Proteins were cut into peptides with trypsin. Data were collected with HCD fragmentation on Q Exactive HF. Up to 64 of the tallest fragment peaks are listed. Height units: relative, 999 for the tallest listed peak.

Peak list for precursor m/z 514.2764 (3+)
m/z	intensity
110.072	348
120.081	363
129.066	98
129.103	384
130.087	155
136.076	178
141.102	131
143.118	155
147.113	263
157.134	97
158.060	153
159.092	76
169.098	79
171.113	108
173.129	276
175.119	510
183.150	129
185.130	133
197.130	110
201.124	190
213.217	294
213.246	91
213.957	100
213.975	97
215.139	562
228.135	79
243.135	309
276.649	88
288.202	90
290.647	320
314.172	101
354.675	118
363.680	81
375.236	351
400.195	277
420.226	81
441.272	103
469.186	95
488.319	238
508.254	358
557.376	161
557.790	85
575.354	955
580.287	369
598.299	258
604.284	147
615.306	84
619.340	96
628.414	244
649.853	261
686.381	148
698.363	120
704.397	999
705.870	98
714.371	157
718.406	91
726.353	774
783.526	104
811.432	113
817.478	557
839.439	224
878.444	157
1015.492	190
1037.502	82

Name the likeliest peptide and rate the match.
LEALVHC(cam)VNISSAK, probability 99%

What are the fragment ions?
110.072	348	Imm-H
120.081	363	n/a
129.066	98	n/a
129.103	384	y(1)-H2O
130.087	155	y(1)-NH3
136.076	178	n/a
141.102	131	n/a
143.118	155	n/a
147.113	263	y(1)
157.134	97	n/a
158.060	153	n/a
159.092	76	n/a
169.098	79	n/a
171.113	108	n/a
173.129	276	n/a
175.119	510	n/a
183.150	129	n/a
185.130	133	n/a
197.130	110	n/a
201.124	190	y(2)-NH3
213.217	294	n/a
213.246	91	n/a
213.957	100	n/a
213.975	97	n/a
215.139	562	a(2)
228.135	79	n/a
243.135	309	b(2)
276.649	88	n/a
288.202	90	n/a
290.647	320	n/a
314.172	101	b(3)
354.675	118	n/a
363.680	81	n/a
375.236	351	n/a
400.195	277	n/a
420.226	81	n/a
441.272	103	n/a
469.186	95	n/a
488.319	238	n/a
508.254	358	y(9)^2+
557.376	161	n/a
557.790	85	y(10)^2+
575.354	955	n/a
580.287	369	n/a
598.299	258	n/a
604.284	147	n/a
615.306	84	n/a
619.340	96	y(6)
628.414	244	n/a
649.853	261	y(12)^2+
686.381	148	n/a
698.363	120	n/a
704.397	999	n/a
705.870	98	n/a
714.371	157	y(13)^2+
718.406	91	y(7)
726.353	774	n/a
783.526	104	n/a
811.432	113	n/a
817.478	557	n/a
839.439	224	n/a
878.444	157	y(8)
1015.492	190	y(9)
1037.502	82	n/a
Apparently also in the isolation window: NREPTQLESLSIR, charge 3, m/z 514.95; its peaks: 175.119 (y(1)); 288.202 (y(2)); 375.236 (y(3)); 400.195 (b(3)); 488.319 (y(4)); 575.354 (y(5)); 598.299 (b(5)); 704.397 (y(6)); 726.353 (b(6)); 817.478 (y(7)); 839.439 (b(7))